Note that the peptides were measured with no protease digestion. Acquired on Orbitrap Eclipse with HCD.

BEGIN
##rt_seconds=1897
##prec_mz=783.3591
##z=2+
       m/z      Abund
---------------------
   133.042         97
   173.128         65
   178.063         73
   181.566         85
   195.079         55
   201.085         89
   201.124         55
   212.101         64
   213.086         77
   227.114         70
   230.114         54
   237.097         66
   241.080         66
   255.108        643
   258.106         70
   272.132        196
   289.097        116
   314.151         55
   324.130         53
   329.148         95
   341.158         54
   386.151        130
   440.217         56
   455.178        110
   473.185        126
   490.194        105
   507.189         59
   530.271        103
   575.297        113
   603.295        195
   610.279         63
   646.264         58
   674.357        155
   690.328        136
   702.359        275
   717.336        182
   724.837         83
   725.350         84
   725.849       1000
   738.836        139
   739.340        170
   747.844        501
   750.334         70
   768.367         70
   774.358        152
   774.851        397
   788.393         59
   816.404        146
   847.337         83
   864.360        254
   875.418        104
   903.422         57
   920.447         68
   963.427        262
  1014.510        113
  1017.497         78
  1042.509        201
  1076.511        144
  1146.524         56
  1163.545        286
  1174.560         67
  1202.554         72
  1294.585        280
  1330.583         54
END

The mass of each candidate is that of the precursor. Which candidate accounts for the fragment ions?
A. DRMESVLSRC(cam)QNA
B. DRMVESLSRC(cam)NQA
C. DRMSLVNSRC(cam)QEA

Choice C (DRMSLVNSRC(cam)QEA).

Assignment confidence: confident
What each peak is: immonium C(cam) = 133.042; internal-SL-CO = 173.128; y2-H2O = 201.085; internal-SL = 201.124; internal-QE-CO = 230.114; b2-NH3 = 255.108; internal-QE = 258.106; b2 = 272.132; internal-C(cam)Q = 289.097; y3-H2O = 329.148; b3-NH3 = 386.151; b4-NH3 = 473.185; y4 = 507.189; b9²⁺ = 530.271; a5 = 575.297; b5 = 603.295; b10²⁺ = 610.279; y5-NH3 = 646.264; b6 = 702.359; y12-NH3²⁺ = 717.336; y12²⁺ = 725.849; b12²⁺ = 738.836; b12²⁺ iso1 = 739.340; prec-H2O²⁺ = 774.358; prec-NH3²⁺ = 774.851; b7 = 816.404; y7-NH3 = 847.337; y7 = 864.360; b8 = 903.422; y8 = 963.427; b9-NH3 = 1042.509; y9 = 1076.511; y10-NH3 = 1146.524; y10 = 1163.545; b10-NH3 = 1202.554; y11 = 1294.585; b11-NH3 = 1330.583